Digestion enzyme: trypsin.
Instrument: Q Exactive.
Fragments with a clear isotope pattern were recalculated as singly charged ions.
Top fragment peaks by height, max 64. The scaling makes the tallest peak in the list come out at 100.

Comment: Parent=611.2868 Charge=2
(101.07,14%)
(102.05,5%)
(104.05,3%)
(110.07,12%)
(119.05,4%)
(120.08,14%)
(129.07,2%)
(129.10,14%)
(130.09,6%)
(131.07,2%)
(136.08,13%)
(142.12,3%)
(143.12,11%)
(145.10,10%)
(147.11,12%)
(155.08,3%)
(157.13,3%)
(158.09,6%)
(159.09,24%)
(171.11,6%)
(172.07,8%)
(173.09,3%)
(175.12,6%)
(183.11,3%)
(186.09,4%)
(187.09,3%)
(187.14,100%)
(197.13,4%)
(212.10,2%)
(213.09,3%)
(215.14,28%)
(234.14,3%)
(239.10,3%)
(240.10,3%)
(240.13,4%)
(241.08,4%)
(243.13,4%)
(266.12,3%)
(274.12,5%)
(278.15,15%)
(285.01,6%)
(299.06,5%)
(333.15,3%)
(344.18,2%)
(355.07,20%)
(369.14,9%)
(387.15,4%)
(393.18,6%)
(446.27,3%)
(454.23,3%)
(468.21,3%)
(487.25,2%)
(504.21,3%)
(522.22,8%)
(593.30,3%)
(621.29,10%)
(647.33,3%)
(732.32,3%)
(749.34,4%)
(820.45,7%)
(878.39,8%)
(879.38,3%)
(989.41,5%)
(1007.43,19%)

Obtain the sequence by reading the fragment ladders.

For the precursor at m/z 611.2868 in charge state 2+, the neutral mass is 1220.559 Da.

y ladder (C-terminus first), start = water + proton (19.018):
y1 147.11: +128.09 = K
y2 278.15: +131.04 = M
y3 393.18: +115.03 = D
y4 522.22: +129.04 = E
y5 621.29: +99.07 = V
y6 749.34: +128.05 = Q
y7 878.39: +129.05 = E
y8 1007.43: +129.04 = E
Interval from the last y ion to the full peptide (MH+): 214.14 = a gap consistent with L/I + T

b-ion series, N-terminus onward, starting at 1.007 (a proton):
b2 215.14: +214.13 = a gap consistent with L/I + T
b3 344.18: +129.04 = E

Combined: [gap 214.13]EEQVEDMK. These steps give only the mass of each gap.

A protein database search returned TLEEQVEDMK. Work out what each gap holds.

214.13 Da is TL, whose residues add up to 214.132.
The whole peptide comes to 1220.559 Da, against 1220.559 measured.

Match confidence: 99%
Annotated peaks:
101.07: immonium Q
102.05: immonium E
104.05: immonium M
129.10: y1-H2O+
130.09: y1-NH3+
147.11: y1+
187.14: a2+
197.13: b2-H2O+
215.14: b2+
243.13: internal-LE
278.15: y2+
344.18: b3+
369.14: internal-EEQ-H2O
387.15: internal-EEQ
393.18: y3+
504.21: y4-H2O+
522.22: y4+
621.29: y5+
732.32: y6-NH3+
749.34: y6+
878.39: y7+
989.41: y8-H2O+
1007.43: y8+